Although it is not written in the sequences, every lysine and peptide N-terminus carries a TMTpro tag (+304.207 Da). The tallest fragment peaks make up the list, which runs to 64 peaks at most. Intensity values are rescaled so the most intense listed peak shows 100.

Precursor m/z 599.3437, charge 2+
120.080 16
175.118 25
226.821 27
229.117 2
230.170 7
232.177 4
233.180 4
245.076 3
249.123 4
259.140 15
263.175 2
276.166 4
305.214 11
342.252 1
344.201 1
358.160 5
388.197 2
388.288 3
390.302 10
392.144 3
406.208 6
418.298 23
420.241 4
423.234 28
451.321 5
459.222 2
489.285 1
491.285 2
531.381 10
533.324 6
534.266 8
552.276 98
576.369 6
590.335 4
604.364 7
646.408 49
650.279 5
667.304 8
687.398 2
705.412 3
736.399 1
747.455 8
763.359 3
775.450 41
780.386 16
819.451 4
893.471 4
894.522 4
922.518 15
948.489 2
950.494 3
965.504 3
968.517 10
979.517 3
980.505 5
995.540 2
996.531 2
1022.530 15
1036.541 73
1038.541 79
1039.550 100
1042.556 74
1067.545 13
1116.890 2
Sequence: ILDEFTR, 0.99
Formula: C48[13C]7H89N11[15N]2O16; Precursor error: +0.2 ppm; Neutral mass: 1196.673 Da
Fragment assignments: 175.118 (y1), 276.166 (y2), 423.234 (y3), 552.276 (y4), 667.304 (y5), 780.386 (y6), 418.298 (b1), 531.381 (b2), 646.408 (b3), 775.450 (b4), 922.518 (b5), 259.140 (y2-NH3), 406.208 (y3-NH3), 534.266 (y4-H2O), 650.279 (y5-NH3), 763.359 (y6-NH3), 390.302 (a1), 747.455 (a4), 894.522 (a5), 590.335 (prec-H2O 2+), 229.117 (int(LD)), 245.076 (int(DE)), 249.123 (int(FT)), 358.160 (int(LDE)), 392.144 (int(DEF)), 120.080 (imm F), 305.214 (intact tag)

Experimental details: Enzyme used for proteolysis: trypsin. Analysis was carried out on Orbitrap Fusion Lumos.